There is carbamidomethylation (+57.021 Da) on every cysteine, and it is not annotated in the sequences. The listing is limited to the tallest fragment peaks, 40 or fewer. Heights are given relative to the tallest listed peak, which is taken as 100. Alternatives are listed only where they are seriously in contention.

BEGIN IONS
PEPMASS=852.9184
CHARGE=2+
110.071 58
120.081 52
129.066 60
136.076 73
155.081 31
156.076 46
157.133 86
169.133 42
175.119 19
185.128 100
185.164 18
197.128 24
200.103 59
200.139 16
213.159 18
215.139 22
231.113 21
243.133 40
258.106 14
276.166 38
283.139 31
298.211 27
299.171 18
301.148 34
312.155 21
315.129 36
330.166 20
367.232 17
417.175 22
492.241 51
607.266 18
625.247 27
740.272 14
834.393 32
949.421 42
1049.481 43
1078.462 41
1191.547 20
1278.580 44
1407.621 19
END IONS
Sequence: AILESLEDNLDSETR
ID confidence: confident
Close rivals: none
Elemental formula: C70H117N19O30
Bonds covered: 11 of 14
Measured neutral mass: 1703.822 Da
Residues whose order the peaks leave open: A1-I2, N9-L10, S12-E13
Marked peaks:
- 175.12: y(1)
- 276.17: y(2)
- 492.24: y(4)
- 607.27: y(5)
- 834.39: y(7)
- 949.42: y(8)
- 1078.46: y(9)
- 1191.55: y(10)
- 1278.58: y(11)
- 1407.62: y(12)
- 185.13: b(2)
- 298.21: b(3)
- 157.13: a(2)
- 312.16: int. LES-18
- 330.17: int. LES

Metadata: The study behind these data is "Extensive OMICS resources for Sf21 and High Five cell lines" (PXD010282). Organisms in this study: Spodoptera frugiperda and Trichoplusia ni. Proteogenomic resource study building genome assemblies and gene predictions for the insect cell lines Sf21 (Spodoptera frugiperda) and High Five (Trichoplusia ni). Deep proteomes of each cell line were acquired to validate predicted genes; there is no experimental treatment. Proteins were digested with trypsin. Multiply charged fragments may be listed at their singly charged m/z, since the data were charge-deconvoluted.